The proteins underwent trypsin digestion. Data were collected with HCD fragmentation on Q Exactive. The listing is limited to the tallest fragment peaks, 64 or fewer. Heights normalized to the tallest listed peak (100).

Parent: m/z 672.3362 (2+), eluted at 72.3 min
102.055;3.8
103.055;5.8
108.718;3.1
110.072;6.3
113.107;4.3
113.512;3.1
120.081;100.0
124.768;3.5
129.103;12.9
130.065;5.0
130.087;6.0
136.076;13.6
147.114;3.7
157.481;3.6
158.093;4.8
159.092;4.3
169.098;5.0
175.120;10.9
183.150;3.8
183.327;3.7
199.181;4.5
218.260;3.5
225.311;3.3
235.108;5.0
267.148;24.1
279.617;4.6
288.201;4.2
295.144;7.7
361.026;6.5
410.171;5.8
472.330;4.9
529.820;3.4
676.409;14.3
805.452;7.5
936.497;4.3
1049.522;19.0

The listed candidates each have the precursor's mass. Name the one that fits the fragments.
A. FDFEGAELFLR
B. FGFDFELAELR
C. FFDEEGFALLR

Answer: C
b and y ions matched to peaks: 4 for A, 2 for B and 8 for C.

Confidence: very strong, 99%
Peak labels: {"102.06": "immonium E", "120.08": "immonium F", "158.09": "y1-NH3+", "175.12": "y1+", "267.15": "a2+", "288.20": "y2+", "295.14": "b2+", "410.17": "b3+", "472.33": "y4+", "676.41": "y6+", "805.45": "y7+", "1049.52": "y9+"}